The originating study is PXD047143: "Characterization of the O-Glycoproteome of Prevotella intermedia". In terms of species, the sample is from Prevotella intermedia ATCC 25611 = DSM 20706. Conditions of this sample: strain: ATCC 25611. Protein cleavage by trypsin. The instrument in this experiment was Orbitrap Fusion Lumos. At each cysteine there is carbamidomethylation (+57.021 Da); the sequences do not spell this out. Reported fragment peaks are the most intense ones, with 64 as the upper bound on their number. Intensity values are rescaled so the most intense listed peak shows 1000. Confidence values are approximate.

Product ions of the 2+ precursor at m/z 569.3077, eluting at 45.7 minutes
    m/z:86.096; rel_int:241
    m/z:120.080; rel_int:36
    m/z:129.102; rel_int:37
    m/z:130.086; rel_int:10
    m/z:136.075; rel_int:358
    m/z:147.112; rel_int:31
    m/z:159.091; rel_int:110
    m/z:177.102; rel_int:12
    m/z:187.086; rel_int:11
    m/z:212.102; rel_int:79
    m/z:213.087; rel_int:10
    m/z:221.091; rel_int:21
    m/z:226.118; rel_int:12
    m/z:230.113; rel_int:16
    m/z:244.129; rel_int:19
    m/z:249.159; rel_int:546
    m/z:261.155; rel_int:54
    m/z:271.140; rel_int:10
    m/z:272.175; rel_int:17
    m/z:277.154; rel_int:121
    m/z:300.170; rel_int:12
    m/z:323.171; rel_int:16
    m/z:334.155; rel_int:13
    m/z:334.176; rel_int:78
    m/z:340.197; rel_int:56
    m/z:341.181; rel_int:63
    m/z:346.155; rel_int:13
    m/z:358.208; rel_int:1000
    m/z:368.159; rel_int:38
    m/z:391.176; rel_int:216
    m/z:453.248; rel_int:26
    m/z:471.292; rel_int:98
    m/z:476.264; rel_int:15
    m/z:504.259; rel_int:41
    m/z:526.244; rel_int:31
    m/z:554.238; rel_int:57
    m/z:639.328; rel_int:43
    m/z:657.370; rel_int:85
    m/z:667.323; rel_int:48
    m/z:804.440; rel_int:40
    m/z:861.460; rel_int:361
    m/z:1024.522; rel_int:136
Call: IYGFWIPNK, confident, 99%
Mods: none; Chemical formula: C58H80N12O12; Monoisotopic mass: 1136.6019 Da; Error: -0.9 ppm; Explained intensity: 96%; Backbone bonds with an ion: 8 of 8; Precursor neutral mass: 1136.601 Da; Order not fixed by the main ion series: none
Peak assignments:
    m/z:86.096; rel_int:241; assignment:imm L/I
    m/z:120.080; rel_int:36; assignment:imm F
    m/z:129.102; rel_int:37; assignment:y1-H2O
    m/z:130.086; rel_int:10; assignment:y1-NH3
    m/z:136.075; rel_int:358; assignment:imm Y
    m/z:147.112; rel_int:31; assignment:y1
    m/z:159.091; rel_int:110; assignment:imm W
    m/z:177.102; rel_int:12; assignment:?
    m/z:187.086; rel_int:11; assignment:?
    m/z:212.102; rel_int:79; assignment:internal PN
    m/z:213.087; rel_int:10; assignment:?
    m/z:221.091; rel_int:21; assignment:internal YG
    m/z:226.118; rel_int:12; assignment:?
    m/z:230.113; rel_int:16; assignment:?
    m/z:244.129; rel_int:19; assignment:y2-NH3
    m/z:249.159; rel_int:546; assignment:a2
    m/z:261.155; rel_int:54; assignment:y2
    m/z:271.140; rel_int:10; assignment:?
    m/z:272.175; rel_int:17; assignment:internal WI-CO
    m/z:277.154; rel_int:121; assignment:b2
    m/z:300.170; rel_int:12; assignment:internal WI
    m/z:323.171; rel_int:16; assignment:?
    m/z:334.155; rel_int:13; assignment:internal FW
    m/z:334.176; rel_int:78; assignment:b3
    m/z:340.197; rel_int:56; assignment:y3-H2O
    m/z:341.181; rel_int:63; assignment:y3-NH3
    m/z:346.155; rel_int:13; assignment:?
    m/z:358.208; rel_int:1000; assignment:y3
    m/z:368.159; rel_int:38; assignment:internal YGF
    m/z:391.176; rel_int:216; assignment:internal GFW
    m/z:453.248; rel_int:26; assignment:?
    m/z:471.292; rel_int:98; assignment:y4
    m/z:476.264; rel_int:15; assignment:?
    m/z:504.259; rel_int:41; assignment:internal GFWI
    m/z:526.244; rel_int:31; assignment:?
    m/z:554.238; rel_int:57; assignment:internal YGFW
    m/z:639.328; rel_int:43; assignment:a5
    m/z:657.370; rel_int:85; assignment:y5
    m/z:667.323; rel_int:48; assignment:b5
    m/z:804.440; rel_int:40; assignment:y6
    m/z:861.460; rel_int:361; assignment:y7
    m/z:1024.522; rel_int:136; assignment:y8